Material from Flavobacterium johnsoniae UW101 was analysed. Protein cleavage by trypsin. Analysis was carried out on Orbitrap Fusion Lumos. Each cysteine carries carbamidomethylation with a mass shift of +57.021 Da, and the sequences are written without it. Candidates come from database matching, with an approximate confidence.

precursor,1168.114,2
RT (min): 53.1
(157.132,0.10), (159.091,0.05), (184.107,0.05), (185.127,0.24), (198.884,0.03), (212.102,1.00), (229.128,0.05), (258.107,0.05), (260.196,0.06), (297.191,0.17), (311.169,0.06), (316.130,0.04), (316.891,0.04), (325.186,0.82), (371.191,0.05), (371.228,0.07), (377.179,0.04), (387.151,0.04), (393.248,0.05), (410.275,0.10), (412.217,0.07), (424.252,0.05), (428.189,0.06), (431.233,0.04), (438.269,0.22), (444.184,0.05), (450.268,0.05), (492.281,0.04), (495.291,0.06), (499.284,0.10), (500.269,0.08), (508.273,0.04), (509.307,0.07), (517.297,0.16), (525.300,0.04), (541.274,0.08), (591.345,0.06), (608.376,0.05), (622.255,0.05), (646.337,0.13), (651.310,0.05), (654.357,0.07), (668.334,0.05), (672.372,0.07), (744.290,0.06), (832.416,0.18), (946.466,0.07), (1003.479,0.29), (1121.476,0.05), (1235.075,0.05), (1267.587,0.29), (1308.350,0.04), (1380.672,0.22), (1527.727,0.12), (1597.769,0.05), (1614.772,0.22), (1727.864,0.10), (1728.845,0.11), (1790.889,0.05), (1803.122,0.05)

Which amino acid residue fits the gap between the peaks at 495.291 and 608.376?
The match is leucine or isoleucine (L/I): gap 113.085, residue mass 113.084.

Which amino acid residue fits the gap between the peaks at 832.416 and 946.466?
A residue mass of 114.043, that of asparagine (N), matches the observed gap of 114.050.

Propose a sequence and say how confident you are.
1) IAVPNILSFLTYGNWEQEIK	99%

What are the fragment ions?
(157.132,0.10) a2+, (159.091,0.05) imm(W), (184.107,0.05) unknown, (185.127,0.24) b2+, (198.884,0.03) unknown, (212.102,1.00) unknown, (229.128,0.05) unknown, (258.107,0.05) unknown, (260.196,0.06) y2+, (297.191,0.17) unknown, (311.169,0.06) internal-VPN, (316.130,0.04) unknown, (316.891,0.04) unknown, (325.186,0.82) internal-PNI, (371.191,0.05) internal-QEI, (371.228,0.07) y3-H2O+, (377.179,0.04) unknown, (387.151,0.04) internal-EQE, (393.248,0.05) unknown, (410.275,0.10) unknown, (412.217,0.07) unknown, (424.252,0.05) internal-VPNI, (428.189,0.06) unknown, (431.233,0.04) unknown, (438.269,0.22) internal-PNIL, (444.184,0.05) internal-WEQ, (450.268,0.05) unknown, (492.281,0.04) unknown, (495.291,0.06) b5+, (499.284,0.10) y4-H2O+, (500.269,0.08) y4-NH3+, (508.273,0.04) unknown, (509.307,0.07) unknown, (517.297,0.16) y4+, (525.300,0.04) internal-PNILS, (541.274,0.08) unknown, (591.345,0.06) b6-NH3+, (608.376,0.05) b6+, (622.255,0.05) unknown, (646.337,0.13) y5+, (651.310,0.05) unknown, (654.357,0.07) unknown, (668.334,0.05) unknown, (672.372,0.07) internal-PNILSF, (744.290,0.06) unknown, (832.416,0.18) y6+, (946.466,0.07) y7+, (1003.479,0.29) y8+, (1121.476,0.05) unknown, (1235.075,0.05) unknown, (1267.587,0.29) y10+, (1308.350,0.04) unknown, (1380.672,0.22) y11+, (1527.727,0.12) y12+, (1597.769,0.05) unknown, (1614.772,0.22) y13+, (1727.864,0.10) y14+, (1728.845,0.11) unknown, (1790.889,0.05) unknown, (1803.122,0.05) unknown